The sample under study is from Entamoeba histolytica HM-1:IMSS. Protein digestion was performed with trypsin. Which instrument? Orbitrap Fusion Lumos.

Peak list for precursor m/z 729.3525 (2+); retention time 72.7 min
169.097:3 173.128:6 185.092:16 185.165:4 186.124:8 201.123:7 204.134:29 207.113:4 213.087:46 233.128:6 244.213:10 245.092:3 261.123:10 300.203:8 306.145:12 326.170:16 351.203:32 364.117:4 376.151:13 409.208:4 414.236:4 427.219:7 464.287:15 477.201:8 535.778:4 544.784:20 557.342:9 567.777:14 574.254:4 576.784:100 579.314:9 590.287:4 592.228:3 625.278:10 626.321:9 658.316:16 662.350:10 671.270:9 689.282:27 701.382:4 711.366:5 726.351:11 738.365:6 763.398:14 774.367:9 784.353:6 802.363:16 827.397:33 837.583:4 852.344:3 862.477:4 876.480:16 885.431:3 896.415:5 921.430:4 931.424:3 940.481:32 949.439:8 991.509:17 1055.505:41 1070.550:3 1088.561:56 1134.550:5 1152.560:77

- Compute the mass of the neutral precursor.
  It is 1456.690 Da, since (m/z − 1.00728) × 2 gives that value.

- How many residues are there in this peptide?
  13 residues.

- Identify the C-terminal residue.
  Residue: lysine (K).

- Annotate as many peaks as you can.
  204.134,y2 +GK
351.203,y3 +F
464.287,y4 +I
579.314,y5 +D
726.351,y6 +M(ox)
827.397,y7 +T
940.481,y8 +L
1055.505,y9 +D
1152.560,y10 +P
576.784,y10^2
658.316,y11^2 +Y
306.145,b3 +AAY
186.124,y2-H2O
662.350,y6-CH4SO
763.398,y7-CH4SO
876.480,y8-CH4SO
991.509,y9-CH4SO
1088.561,y10-CH4SO
1134.550,y10-H2O
544.784,y10-CH4SO^2
567.777,y10-H2O^2
626.321,y11-CH4SO^2
185.092,internal-PD-CO
213.087,internal-PD
233.128,internal-YP-CO
261.123,internal-YP
326.170,internal-PDL
364.117,internal-TM(ox)D
376.151,internal-YPD
427.219,internal-PDLT
477.201,internal-DLTM(ox)
574.254,internal-PDLTM(ox)
689.282,internal-PDLTM(ox)D

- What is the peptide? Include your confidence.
  AAYPDLTM(ox)DIFGK, 99%

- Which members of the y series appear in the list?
  y2, y3, y4, y5, y6, y7, y8, y9, y10 and y11.